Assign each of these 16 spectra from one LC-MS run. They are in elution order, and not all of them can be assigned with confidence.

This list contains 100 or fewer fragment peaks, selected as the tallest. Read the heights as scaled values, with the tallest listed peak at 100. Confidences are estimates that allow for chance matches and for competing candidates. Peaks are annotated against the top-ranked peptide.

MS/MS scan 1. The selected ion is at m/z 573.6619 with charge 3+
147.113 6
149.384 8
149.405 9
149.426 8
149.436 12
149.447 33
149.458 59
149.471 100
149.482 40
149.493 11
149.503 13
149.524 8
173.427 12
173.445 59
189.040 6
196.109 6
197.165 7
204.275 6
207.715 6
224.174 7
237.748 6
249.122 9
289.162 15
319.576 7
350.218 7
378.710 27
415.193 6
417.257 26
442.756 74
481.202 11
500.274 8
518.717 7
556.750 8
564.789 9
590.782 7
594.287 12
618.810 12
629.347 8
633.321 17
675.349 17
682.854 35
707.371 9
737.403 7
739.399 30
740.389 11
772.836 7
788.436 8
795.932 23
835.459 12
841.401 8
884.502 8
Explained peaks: 147.113 y1 +K, 417.257 y3 +NR, 629.347 y5 +PD, 884.502 y7 +VR, 442.756 y7^2, 500.274 y8^2 +N(+0.98), 564.789 y9^2 +E, 633.321 y10^2 +H, 682.854 y11^2 +V, 739.399 y12^2 +I, 795.932 y13^2 +L, 835.459 b7, 224.174 b2-H2O, 350.218 internal IVH, 481.202 internal VHEN(+0.98)
Likeliest peptide: KLIVHEN(+0.98)VRPDNRK
Conf.: confident, 99%
Could also be: n/a
Formula: C74H127N25O22

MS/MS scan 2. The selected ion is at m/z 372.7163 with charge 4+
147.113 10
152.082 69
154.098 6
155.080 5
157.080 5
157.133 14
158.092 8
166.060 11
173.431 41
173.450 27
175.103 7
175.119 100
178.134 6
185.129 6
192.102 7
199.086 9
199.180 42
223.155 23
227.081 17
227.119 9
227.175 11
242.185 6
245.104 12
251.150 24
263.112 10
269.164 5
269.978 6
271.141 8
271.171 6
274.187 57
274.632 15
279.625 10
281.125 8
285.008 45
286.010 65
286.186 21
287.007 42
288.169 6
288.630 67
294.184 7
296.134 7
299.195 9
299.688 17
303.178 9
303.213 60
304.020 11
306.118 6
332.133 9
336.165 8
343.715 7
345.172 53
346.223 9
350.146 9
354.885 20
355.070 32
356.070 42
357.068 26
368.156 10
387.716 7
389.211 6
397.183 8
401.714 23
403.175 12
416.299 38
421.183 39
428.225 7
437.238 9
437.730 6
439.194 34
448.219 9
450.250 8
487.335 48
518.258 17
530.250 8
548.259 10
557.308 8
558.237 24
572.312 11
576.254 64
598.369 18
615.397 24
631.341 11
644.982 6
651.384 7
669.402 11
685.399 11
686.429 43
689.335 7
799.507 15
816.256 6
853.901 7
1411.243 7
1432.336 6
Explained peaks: 175.119 y1 +R, 303.213 y2 +K, 416.299 y3 +I, 487.335 y4 +A, 615.397 y5 +Q, 686.429 y6 +A, 343.715 y6^2, 799.507 y7 +L, 281.125 b2 +(+42.01)-HT, 368.156 b3 +S, 439.194 b4 +A, 576.254 b5 +H, 288.630 b5^2, 689.335 b6 +I, 345.172 b6^2, 401.714 b7^2 +L, 437.238 b8^2 +A, 158.092 y1-NH3, 286.186 y2-NH3, 598.369 y5-NH3, 299.688 y5-NH3^2, 669.402 y6-NH3, 263.112 b2-H2O, 350.146 b3-H2O, 421.183 b4-H2O, 558.237 b5-H2O, 279.625 b5-H2O^2, 336.165 b6-H2O^2, 428.225 b8-H2O^2, 152.082 a1, 548.259 a5, 157.133 internal LA-CO, 185.129 internal LA, 199.180 internal IL-CO, 223.155 internal HI-CO, 227.175 internal IL, 242.185 internal IK, 251.150 internal HI, 271.141 internal AQA, 296.134 internal SAH, 397.183 internal TSAH
Likeliest peptide: (+42.01)-HTSAHILAQAIKR
Conf.: fairly confident, 85%
Could also be: n/a
Formula: C65H110N22O18

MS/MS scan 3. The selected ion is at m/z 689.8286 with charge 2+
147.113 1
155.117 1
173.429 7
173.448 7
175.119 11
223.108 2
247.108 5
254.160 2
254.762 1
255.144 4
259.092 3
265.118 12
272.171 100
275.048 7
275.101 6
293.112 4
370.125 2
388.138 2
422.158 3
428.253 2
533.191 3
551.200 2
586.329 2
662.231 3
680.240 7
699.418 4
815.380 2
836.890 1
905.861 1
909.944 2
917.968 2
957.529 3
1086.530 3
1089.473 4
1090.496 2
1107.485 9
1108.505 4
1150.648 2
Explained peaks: 175.119 y1 +R, 272.171 y2 +P, 586.329 y5 +AKD, 699.418 y6 +L, 1086.530 y9 +EEE, 293.112 b2 +(+42.01)-SY, 422.158 b3 +E, 551.200 b4 +E, 680.240 b5 +E, 1107.485 b9, 254.160 y2-H2O, 255.144 y2-NH3, 275.101 b2-H2O, 533.191 b4-H2O, 662.231 b5-H2O, 1089.473 b9-H2O, 265.118 a2, 259.092 internal EE, 370.125 internal EEE-H2O, 388.138 internal EEE, 428.253 internal LAKD
Likeliest peptide: (+42.01)-SYEEELAKDPR
Conf.: fairly confident, 90%
Could also be: n/a
Formula: C59H91N15O23

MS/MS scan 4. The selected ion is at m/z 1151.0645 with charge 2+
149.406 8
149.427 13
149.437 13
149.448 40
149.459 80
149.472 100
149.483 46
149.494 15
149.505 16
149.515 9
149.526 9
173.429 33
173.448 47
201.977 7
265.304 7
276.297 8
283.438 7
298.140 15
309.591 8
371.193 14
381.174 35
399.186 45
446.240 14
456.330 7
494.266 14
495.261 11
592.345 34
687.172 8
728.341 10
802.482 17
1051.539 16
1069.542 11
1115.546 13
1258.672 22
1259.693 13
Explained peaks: 592.345 y5, 802.482 y7 +PL, 1258.672 y11, 298.140 b3 +(+26.02)-VGD, 399.186 b4 +T, 728.341 b7 +ITD, 381.174 b4-H2O, 494.266 b5-H2O, 371.193 a4, 446.240 internal PGYK
Likeliest peptide: (+26.02)-VGDTITDSNNPTEEPLPGYKK
Conf.: tentative, 40%
Could also be: n/a

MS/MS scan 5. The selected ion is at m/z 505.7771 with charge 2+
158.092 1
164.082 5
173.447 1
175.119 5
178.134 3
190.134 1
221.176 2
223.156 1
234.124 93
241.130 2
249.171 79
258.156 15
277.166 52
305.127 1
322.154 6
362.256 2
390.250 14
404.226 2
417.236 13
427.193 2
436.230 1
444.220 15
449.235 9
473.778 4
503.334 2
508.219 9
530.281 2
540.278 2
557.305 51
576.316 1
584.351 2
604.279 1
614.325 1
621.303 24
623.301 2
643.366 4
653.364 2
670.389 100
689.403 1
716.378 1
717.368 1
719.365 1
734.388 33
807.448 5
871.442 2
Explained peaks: 175.119 y1 +R, 322.154 y2 +M(+15.99), 508.219 y4 +GE, 621.303 y5 +L, 734.388 y6 +I, 871.442 y7 +H, 436.230 y7^2, 277.166 b2 +(+26.02)-IH, 390.250 b3 +I, 503.334 b4 +L, 689.403 b6 +GE, 158.092 y1-NH3, 258.156 y2-CH4SO, 305.127 y2-NH3, 444.220 y4-CH4SO, 557.305 y5-CH4SO, 604.279 y5-NH3, 670.389 y6-CH4SO, 716.378 y6-H2O, 717.368 y6-NH3, 807.448 y7-CH4SO, 404.226 y7-CH4SO^2, 249.171 a2, 362.256 a3, 473.778 precursor-CH4SO^2
Likeliest peptide: (+26.02)-IHILGEM(+15.99)R
Conf.: fairly confident, 85%
Could also be: n/a

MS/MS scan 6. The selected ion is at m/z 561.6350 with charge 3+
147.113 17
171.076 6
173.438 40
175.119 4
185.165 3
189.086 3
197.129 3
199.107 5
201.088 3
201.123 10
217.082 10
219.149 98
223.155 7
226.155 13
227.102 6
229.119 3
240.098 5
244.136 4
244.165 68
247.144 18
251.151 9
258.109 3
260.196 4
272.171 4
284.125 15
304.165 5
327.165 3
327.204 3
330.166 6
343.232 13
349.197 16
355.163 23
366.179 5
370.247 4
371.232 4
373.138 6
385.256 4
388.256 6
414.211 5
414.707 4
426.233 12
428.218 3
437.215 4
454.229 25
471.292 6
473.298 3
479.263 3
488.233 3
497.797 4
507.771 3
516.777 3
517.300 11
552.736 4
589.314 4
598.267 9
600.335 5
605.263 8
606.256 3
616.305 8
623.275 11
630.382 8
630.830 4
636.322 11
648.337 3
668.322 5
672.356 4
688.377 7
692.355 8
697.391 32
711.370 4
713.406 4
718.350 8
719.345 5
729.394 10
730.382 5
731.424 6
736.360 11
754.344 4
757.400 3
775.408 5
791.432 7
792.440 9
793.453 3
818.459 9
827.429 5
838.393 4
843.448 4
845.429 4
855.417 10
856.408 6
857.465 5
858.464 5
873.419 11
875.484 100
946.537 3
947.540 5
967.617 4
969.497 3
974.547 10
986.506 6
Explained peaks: 147.113 y1 +K, 244.165 y2 +P, 343.232 y3 +V, 471.292 y5 +GA, 600.335 y6 +E, 697.391 y7 +P, 349.197 y7^2, 947.540 y9 +HI, 713.406 y13^2, 258.109 b2 +(+42.01)-TN, 373.138 b3 +D, 623.275 b5 +IH, 736.360 b6 +I, 873.419 b7 +H, 437.215 b7^2, 986.506 b8 +I, 226.155 y2-H2O, 793.453 y8-NH3, 240.098 b2-H2O, 605.263 b5-H2O, 606.256 b5-NH3, 718.350 b6-H2O, 719.345 b6-NH3, 855.417 b7-H2O, 711.370 b13-H2O^2, 845.429 a7, 284.125 internal PEG, 355.163 internal PEGA, 366.179 internal DIH, 454.229 internal PEGAV, 479.263 internal DIHI
Likeliest peptide: (+42.01)-TNDIHIHIPEGAVPK
Conf.: fairly confident, 90%
Could also be: n/a
Formula: C75H119N21O23

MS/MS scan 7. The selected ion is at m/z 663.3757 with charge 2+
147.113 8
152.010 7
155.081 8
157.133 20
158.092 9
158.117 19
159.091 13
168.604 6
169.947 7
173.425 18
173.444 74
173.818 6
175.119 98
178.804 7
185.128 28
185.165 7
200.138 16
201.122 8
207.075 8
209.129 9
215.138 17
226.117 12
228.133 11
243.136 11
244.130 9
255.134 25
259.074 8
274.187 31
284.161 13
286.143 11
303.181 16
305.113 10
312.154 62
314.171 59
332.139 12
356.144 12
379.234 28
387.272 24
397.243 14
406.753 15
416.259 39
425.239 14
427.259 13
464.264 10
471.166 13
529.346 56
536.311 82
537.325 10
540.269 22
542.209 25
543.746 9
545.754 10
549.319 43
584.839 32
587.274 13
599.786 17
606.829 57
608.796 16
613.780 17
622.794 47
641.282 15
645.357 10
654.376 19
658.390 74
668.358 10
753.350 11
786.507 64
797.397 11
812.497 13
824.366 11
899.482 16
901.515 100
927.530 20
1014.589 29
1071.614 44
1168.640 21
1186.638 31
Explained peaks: 175.119 y1 +R, 303.181 y2 +Q, 416.259 y3 +L, 529.346 y4 +I, 658.390 y5 +E, 901.515 y7 +DK, 1014.589 y8 +I, 1071.614 y9 +G, 536.311 y9^2, 1186.638 y10 +D, 255.134 b2 +(+26.02)-ID, 312.154 b3 +G, 425.239 b4 +I, 540.269 b5 +D, 668.358 b6 +K, 797.397 b7 +E, 158.092 y1-NH3, 1168.640 y10-H2O, 284.161 a3, 397.243 a4, 654.376 precursor-H2O^2, 215.138 internal EI-CO, 243.136 internal EI, 244.130 internal DK
Likeliest peptide: (+26.02)-IDGIDKEILQR
Conf.: fairly confident, 90%
Could also be: n/a

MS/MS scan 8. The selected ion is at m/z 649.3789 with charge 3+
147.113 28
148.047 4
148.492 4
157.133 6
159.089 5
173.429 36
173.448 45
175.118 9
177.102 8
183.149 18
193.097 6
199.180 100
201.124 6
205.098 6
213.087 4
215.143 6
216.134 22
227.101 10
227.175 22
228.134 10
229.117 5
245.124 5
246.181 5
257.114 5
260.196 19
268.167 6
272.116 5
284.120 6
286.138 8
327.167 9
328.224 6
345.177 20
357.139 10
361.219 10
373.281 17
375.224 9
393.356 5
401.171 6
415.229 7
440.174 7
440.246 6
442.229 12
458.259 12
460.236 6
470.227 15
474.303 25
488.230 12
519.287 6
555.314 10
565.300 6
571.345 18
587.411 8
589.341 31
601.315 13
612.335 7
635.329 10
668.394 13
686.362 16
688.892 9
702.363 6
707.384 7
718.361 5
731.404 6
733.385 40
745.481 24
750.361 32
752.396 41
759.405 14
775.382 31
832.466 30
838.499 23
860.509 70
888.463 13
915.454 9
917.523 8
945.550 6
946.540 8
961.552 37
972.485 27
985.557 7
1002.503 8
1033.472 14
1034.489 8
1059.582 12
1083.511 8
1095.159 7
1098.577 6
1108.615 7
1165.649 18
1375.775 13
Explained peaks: 147.113 y1 +K, 260.196 y2 +I, 373.281 y3 +I, 587.411 y5 +TI, 745.481 y7 +GT, 860.509 y8 +N(+0.98), 961.552 y9 +T, 1108.615 y10 +F, 1165.649 y11 +G, 1375.775 y13 +PI, 227.175 b2 +II, 571.345 b5 +SKE, 668.394 b6 +P, 838.499 b8 +IG, 985.557 b9 +F, 199.180 a2, 268.167 internal PIG, 327.167 internal SKE-H2O, 328.224 internal TII, 345.177 internal SKE, 442.229 internal SKEP, 458.259 internal ISKE
Likeliest peptide: IISKEPIGFTN(+0.98)GTTIIIK
Conf.: confident, 99%
Could also be: n/a
Formula: C90H152N20O27

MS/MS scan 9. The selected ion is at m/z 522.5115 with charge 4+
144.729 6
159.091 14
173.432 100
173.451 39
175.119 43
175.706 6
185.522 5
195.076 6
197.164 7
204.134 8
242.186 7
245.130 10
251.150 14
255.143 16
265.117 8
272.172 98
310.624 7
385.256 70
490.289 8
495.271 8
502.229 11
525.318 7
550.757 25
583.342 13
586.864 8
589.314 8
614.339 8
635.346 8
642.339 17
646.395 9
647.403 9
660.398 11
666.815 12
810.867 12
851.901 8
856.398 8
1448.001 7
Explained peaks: 175.119 y1 +R, 856.398 y7, 502.229 y8^2 +F, 550.757 y9^2 +P, 251.150 b2 +HL, 495.271 b4 +PF, 642.339 b5 +F
Likeliest peptide: HLPFFLETPFDDEGHKR picked at isotope +2
Conf.: fairly confident, 90%
Could also be: n/a
Formula: C97H137N25O27

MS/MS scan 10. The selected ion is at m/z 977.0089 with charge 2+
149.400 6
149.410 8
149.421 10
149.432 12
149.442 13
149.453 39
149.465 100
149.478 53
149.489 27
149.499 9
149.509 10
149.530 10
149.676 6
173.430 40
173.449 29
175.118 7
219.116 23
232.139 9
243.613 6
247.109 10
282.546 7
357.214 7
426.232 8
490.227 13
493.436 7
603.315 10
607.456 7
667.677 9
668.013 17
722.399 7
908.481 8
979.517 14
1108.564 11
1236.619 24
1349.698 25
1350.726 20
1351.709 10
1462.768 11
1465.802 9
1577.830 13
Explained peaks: 175.118 y1 +R, 232.139 y2 +G, 908.481 y8, 979.517 y9 +A, 1108.564 y10 +E, 1236.619 y11 +Q, 1349.698 y12 +I, 1462.768 y13 +I, 247.109 b2 +M(+15.99)V, 490.227 b4 +KD, 603.315 b5 +I, 426.232 b4-CH4SO, 219.116 a2, 357.214 internal KDI
Likeliest peptide: M(+15.99)VKDIIQEAGETYLIGR picked at isotope +1
Conf.: fairly confident, 90%
Could also be: n/a
Formula: C85H142N22O28S

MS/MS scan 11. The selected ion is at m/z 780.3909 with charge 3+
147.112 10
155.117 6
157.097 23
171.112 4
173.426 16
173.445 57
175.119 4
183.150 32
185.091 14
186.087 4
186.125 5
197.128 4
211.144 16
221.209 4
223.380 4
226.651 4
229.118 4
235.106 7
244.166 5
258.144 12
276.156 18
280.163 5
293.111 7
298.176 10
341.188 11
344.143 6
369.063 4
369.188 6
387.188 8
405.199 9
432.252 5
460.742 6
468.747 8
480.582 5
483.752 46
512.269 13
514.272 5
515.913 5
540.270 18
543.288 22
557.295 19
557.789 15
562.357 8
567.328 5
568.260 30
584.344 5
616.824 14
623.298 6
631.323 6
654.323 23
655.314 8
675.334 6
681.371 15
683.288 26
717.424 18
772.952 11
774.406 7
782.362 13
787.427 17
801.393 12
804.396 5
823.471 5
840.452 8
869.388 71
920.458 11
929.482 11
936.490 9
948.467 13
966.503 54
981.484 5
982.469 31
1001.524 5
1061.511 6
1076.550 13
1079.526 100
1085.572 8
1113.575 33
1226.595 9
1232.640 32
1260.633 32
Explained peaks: 147.112 y1 +K, 276.156 y2 +E, 405.199 y3 +E, 568.260 y4 +Y, 683.288 y5 +D, 782.362 y6 +V, 869.388 y7 +S, 982.469 y8 +L, 1079.526 y9 +P, 540.270 y9^2, 1226.595 y10 +F, 801.393 y13^2 +IDF, 185.091 b2 +(+26.02)-SA, 157.097 b3^2 +K, 681.371 b6 +PRD, 341.188 b6^2, 966.503 b9 +GID, 483.752 b9^2, 1113.575 b10 +F, 557.295 b10^2, 1260.633 b11 +F, 258.144 y2-H2O, 387.188 y3-H2O, 1061.511 y9-H2O, 1085.572 a10, 1232.640 a11, 171.112 internal GI, 183.150 internal PL-CO, 211.144 internal PL, 229.118 internal ID, 293.111 internal YE, 298.176 internal PLS, 369.188 internal PRD, 512.269 internal PLSVD, 654.323 internal PRDGID, 675.334 internal PLSVDY
Likeliest peptide: (+26.02)-SAKPRDGIDFFPLSVDYEEK
Conf.: fairly confident, 85%
Could also be: n/a

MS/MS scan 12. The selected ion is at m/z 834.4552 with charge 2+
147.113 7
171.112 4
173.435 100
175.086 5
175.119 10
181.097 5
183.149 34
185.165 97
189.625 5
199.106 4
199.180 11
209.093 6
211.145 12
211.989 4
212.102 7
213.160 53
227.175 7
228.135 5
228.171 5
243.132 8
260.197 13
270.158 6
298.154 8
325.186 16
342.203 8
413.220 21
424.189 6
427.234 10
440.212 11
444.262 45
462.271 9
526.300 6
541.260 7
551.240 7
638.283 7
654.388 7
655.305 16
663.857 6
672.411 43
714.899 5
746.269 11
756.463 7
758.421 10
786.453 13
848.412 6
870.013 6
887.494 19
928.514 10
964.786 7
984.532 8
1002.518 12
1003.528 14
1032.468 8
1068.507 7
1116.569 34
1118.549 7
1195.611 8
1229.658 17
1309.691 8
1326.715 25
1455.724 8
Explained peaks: 147.113 y1 +K, 260.197 y2 +L, 462.271 y3 +W(+15.99), 672.411 y5 +PL, 786.453 y6 +N, 887.494 y7 +T, 444.262 y7^2, 1002.518 y8 +D, 1116.569 y9 +N, 1229.658 y10 +L, 1326.715 y11 +P, 663.857 y11^2, 1455.724 y12 +E, 213.160 b2 +VI, 342.203 b3 +E, 984.532 y8-H2O, 1309.691 y11-NH3, 185.165 a2, 183.149 internal PL-CO, 211.145 internal PL, 212.102 internal NP, 228.135 internal LN, 243.132 internal IE, 325.186 internal PLN, 413.220 internal PLW(+15.99), 440.212 internal PLND, 526.300 internal PLW(+15.99)L, 541.260 internal PLNDT, 655.305 internal PLNDTN, 1003.528 y8+i
Likeliest peptide: VIEPLNDTNPLW(+15.99)LK
Conf.: leaning, 75%
Could also be: n/a

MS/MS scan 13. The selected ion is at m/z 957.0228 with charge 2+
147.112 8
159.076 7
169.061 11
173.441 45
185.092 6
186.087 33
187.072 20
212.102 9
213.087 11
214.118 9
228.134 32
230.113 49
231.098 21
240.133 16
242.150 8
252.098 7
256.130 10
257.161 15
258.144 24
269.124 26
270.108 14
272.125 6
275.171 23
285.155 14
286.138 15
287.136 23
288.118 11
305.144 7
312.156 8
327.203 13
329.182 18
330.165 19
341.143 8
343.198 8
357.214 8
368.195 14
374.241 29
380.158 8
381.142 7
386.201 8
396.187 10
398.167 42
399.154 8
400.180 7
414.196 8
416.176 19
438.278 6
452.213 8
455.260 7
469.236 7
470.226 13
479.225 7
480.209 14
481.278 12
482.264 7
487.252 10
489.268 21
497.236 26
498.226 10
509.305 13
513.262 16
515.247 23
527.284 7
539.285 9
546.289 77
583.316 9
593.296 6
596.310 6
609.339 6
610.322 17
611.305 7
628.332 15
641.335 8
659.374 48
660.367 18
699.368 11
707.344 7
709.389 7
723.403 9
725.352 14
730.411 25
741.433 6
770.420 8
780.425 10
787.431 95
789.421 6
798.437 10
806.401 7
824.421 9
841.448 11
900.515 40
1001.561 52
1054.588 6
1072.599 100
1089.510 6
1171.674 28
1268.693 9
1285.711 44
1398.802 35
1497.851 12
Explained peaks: 147.112 y1 +K, 275.171 y2 +Q, 374.241 y3 +V, 489.268 y4 +D, 546.289 y5 +G, 659.374 y6 +L, 730.411 y7 +A, 787.431 y8 +G, 900.515 y9 +L, 1001.561 y10 +T, 1072.599 y11 +A, 1171.674 y12 +V, 1285.711 y13 +N, 1398.802 y14 +L, 1497.851 y15 +V, 186.087 b2 +GQ, 287.136 b3 +T, 416.176 b4 +Q(+0.98), 515.247 b5 +V, 628.332 b6 +L, 841.448 b8 +NV, 257.161 y2-H2O, 258.144 y2-NH3, 357.214 y3-NH3, 1054.588 y11-H2O, 1268.693 y13-NH3, 169.061 b2-NH3, 269.124 b3-H2O, 270.108 b3-NH3, 398.167 b4-H2O, 399.154 b4-NH3, 497.236 b5-H2O, 498.226 b5-NH3, 610.322 b6-H2O, 611.305 b6-NH3, 725.352 b7-NH3, 824.421 b8-NH3, 487.252 a5, 212.102 internal QT-H2O, 213.087 internal TQ(+0.98)-H2O, 214.118 internal NV, 228.134 internal LN, 230.113 internal QT, 231.098 internal TQ(+0.98), 242.150 internal LGA, 272.125 internal GDV, 285.155 internal NVA, 286.138 internal LGD, 312.156 internal TQ(+0.98)V-H2O, 327.203 internal VLN, 330.165 internal TQ(+0.98)V, 343.198 internal ATLG, 386.201 internal NVAT, 400.180 internal GDVQ
Likeliest peptide: GQTQ(+0.98)VLNVATLGALGDVQK
Conf.: fairly confident, 85%
Could also be: GQ(+0.98)TQVLNVATLGALGDVQK [doubtful, 15%]
Formula: C82H141N23O29

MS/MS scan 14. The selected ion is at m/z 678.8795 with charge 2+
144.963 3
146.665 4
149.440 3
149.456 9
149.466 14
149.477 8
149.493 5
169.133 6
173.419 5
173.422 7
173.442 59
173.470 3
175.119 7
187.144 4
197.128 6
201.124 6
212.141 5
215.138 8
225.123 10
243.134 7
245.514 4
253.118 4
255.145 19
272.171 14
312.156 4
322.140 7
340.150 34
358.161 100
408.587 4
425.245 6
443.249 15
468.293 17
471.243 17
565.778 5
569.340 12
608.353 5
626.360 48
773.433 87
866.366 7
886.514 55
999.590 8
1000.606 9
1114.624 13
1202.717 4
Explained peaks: 175.119 y1 +R, 272.171 y2 +P, 468.293 y4 +PV, 569.340 y5 +T, 626.360 y6 +G, 773.433 y7 +F, 886.514 y8 +L, 999.590 y9 +I, 1114.624 y10 +D, 243.134 b2 +(+42.01)-LS, 358.161 b3 +D, 471.243 b4 +I, 255.145 y2-NH3, 608.353 y6-H2O, 225.123 b2-H2O, 340.150 b3-H2O, 215.138 a2, 443.249 a4, 169.133 internal PV-CO, 197.128 internal PV
Likeliest peptide: (+42.01)-LSDILFGTPVPR
Conf.: fairly confident, 85%
Could also be: n/a
Formula: C63H101N15O18

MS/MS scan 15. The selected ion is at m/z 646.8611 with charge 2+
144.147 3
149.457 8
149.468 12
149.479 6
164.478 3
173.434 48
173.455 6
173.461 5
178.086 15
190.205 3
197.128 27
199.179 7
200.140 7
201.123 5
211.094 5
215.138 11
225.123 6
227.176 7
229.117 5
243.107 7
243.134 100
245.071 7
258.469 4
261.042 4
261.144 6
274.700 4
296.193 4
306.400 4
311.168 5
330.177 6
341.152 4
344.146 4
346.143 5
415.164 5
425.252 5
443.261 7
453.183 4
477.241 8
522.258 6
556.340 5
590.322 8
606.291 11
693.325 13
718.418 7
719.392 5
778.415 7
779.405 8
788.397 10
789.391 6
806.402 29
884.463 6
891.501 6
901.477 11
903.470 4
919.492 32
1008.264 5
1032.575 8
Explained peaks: 261.144 y2 +EL, 330.177 b3 +SNK, 443.261 b4 +L, 606.291 b5 +M(+31.99), 693.325 b6 +S, 806.402 b7 +L, 919.492 b8 +L, 1032.575 b9 +I, 243.134 y2-H2O, 425.252 b4-H2O, 788.397 b7-H2O, 901.477 b8-H2O, 778.415 a7, 891.501 a8, 199.179 internal LL-CO, 201.123 internal SL, 227.176 internal LL
Likeliest peptide: SNKLM(+31.99)SLLIEL
Conf.: fairly confident, 90%
Could also be: n/a
Formula: C56H101N13O19S

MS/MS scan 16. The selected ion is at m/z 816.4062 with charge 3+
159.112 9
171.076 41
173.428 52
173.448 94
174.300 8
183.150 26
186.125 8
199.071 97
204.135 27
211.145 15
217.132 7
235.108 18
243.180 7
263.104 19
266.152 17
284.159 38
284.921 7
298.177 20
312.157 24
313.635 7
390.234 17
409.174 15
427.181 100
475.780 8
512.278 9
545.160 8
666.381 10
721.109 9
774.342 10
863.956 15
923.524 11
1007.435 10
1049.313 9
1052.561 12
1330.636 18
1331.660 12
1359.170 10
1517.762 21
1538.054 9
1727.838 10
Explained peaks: 204.135 y2 +GK, 390.234 y4 +SV, 666.381 y6 +LY, 923.524 y8 +EK, 1052.561 y9 +E, 1330.636 y11 +DY, 863.956 y15^2, 199.071 b2 +(+26.02)-DG, 312.157 b3 +I, 427.181 b4 +D, 186.125 y2-H2O, 409.174 b4-H2O, 171.076 a2, 284.159 a3, 183.150 internal PL-CO, 211.145 internal PL, 235.108 internal DF-CO, 263.104 internal DF, 298.177 internal PLS
Likeliest peptide: (+26.02)-DGIDFFPLSVDYEEKLYSVGK
Conf.: fairly confident, 85%
Could also be: n/a

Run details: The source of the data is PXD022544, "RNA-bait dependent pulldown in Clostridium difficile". The biological material was derived from Clostridioides difficile 630. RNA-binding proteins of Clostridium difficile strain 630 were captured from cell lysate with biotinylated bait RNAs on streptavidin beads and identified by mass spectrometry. The sample: strain: 630; material: cell lysate; extract: RNA-bait pull-down eluate (streptavidin beads). Cleaved with trypsin. Acquisition details: instrument Orbitrap Fusion, fragmentation HCD.